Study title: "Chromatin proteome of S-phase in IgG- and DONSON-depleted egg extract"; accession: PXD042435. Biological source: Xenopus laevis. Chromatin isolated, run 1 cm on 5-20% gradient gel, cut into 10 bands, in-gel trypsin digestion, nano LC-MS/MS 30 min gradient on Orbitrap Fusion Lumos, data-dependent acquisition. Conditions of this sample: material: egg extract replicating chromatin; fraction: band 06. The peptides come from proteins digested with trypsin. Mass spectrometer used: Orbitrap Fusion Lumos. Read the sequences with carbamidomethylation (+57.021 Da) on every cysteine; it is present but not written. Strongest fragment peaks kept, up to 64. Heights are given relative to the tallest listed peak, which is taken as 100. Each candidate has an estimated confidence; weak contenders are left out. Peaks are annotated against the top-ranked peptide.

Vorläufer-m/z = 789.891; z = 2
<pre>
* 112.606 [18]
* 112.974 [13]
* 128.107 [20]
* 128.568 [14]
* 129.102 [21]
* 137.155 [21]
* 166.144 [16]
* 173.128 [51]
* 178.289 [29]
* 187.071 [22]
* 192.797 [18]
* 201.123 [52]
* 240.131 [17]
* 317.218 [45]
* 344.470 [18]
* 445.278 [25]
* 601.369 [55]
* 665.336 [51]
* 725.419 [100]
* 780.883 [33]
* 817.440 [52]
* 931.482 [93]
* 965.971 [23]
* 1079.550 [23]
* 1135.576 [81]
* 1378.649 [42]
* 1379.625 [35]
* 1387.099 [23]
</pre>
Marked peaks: 317.22 [y3] | 445.28 [y4] | 601.37 [y6] | 817.44 [y8] | 931.48 [y9] | 1135.58 [y11] | 1378.65 [y14] | 201.12 [b2] | 129.10 [y1-H2O] | 240.13 [b3-H2O] | 173.13 [a2] | 780.88 [precursor-H2O^2] | 187.07 [int GE]
Peptide matches:
#1 VTGGEGFNSEGVQGLK (0.90)
Mods: none | Backbone bonds with an ion: 7 of 15 | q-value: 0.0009 | Measured neutral mass: 1577.767 Da